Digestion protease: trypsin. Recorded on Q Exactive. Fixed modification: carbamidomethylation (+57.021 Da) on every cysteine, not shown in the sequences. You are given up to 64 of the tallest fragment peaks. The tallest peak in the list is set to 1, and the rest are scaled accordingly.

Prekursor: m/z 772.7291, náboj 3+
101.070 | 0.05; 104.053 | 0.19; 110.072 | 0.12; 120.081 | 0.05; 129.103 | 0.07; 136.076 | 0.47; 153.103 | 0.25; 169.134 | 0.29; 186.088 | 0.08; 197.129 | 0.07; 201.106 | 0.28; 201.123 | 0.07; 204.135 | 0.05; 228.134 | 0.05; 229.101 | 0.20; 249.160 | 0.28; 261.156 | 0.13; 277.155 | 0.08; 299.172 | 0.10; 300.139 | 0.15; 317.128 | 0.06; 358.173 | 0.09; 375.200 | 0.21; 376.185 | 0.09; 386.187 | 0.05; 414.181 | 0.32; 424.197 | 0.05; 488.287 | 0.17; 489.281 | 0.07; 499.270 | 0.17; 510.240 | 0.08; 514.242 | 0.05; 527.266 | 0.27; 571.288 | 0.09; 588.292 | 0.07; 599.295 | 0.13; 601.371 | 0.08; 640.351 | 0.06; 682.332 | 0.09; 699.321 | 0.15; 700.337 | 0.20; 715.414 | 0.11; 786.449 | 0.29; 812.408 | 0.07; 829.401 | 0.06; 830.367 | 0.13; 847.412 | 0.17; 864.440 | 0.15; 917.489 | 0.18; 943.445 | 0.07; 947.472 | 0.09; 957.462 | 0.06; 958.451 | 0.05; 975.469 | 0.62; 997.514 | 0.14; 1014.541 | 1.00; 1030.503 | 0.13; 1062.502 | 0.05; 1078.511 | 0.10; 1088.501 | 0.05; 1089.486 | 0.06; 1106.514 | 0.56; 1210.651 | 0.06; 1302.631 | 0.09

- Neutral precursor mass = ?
  From (m/z − 1.00728) × 3 we get 2315.165 Da.

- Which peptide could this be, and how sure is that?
  YLGGAHTFQMPVPMANIINGGK 99%

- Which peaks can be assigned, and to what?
  101.07 -> immonium Q, 104.05 -> immonium M, 110.07 -> immonium H, 120.08 -> immonium F, 129.10 -> y1-H2O, 136.08 -> immonium Y, 169.13 -> int. PV-CO, 186.09 -> int. AN, 197.13 -> int. PV, 201.11 -> int. MP-CO, 204.14 -> y2, 228.13 -> int. NI, 229.10 -> int. MP, 249.16 -> a2, 261.16 -> y3, 277.16 -> b2, 299.17 -> int. ANI, 300.14 -> int. PMA, 317.13 -> int. MAN, 358.17 -> y4-NH3, 375.20 -> y4, 414.18 -> int. PMAN, 488.29 -> y5, 514.24 -> int. HTFQ, 527.27 -> int. PMANI, 599.30 -> b6, 601.37 -> y6, 640.35 -> int. PMANII, 682.33 -> b7-H2O, 700.34 -> b7, 715.41 -> y7, 786.45 -> y8, 829.40 -> b8-H2O, 847.41 -> b8, 917.49 -> y9, 947.47 -> a9, 957.46 -> b9-H2O, 958.45 -> b9-NH3, 975.47 -> b9, 997.51 -> y10-NH3, 1014.54 -> y10, 1078.51 -> a10, 1088.50 -> b10-H2O, 1089.49 -> b10-NH3, 1106.51 -> b10, 1210.65 -> y12, 1302.63 -> b12

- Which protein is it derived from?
  Enolase (eno, A0AAE6M6D2, Treponema phagedenis), residues 133 to 154.

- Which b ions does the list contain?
  b2, b6, b7, b8, b9, b10 and b12.

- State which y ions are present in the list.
  y2, y3, y4, y5, y6, y7, y8, y9, y10 and y12.